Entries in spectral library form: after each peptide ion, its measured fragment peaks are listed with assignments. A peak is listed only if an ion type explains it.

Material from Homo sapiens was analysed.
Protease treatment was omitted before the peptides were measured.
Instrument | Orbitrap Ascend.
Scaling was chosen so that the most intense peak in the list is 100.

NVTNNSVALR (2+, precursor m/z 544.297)
175.119	6	y1
183.113	1	internal VT-H2O
186.124	34	a2
197.092	2	b2-NH3
201.124	2	internal VT
214.119	7	b2
216.098	3	internal TN
288.203	2	y2
298.139	1	b3-NH3
315.167	2	b3
359.240	5	y3
371.229	2	internal SVAL
458.308	4	y4
478.762	1	y9-NH3++
535.292	3	precursor-H2O++
642.359	1	y6-NH3
659.385	10	y6
756.400	2	y7-NH3
773.428	22	y7
856.465	2	y8-H2O
857.450	7	y8-NH3
874.475	100	y8
Confidence in the match: firm, 99%

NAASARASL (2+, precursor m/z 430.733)
132.102	3	y1
169.061	6	b2-NH3
219.134	2	y2
240.098	4	b3-NH3
257.124	5	b3
315.178	26	internal SAR
386.216	2	internal ASAR
422.219	2	precursor-NH3++
446.274	3	y4
517.310	14	y5
586.330	2	y6-H2O
604.342	68	y6
657.371	4	y7-H2O
675.379	100	y7
729.367	1	b8
746.418	10	y8
Confidence in the match: firm, 99%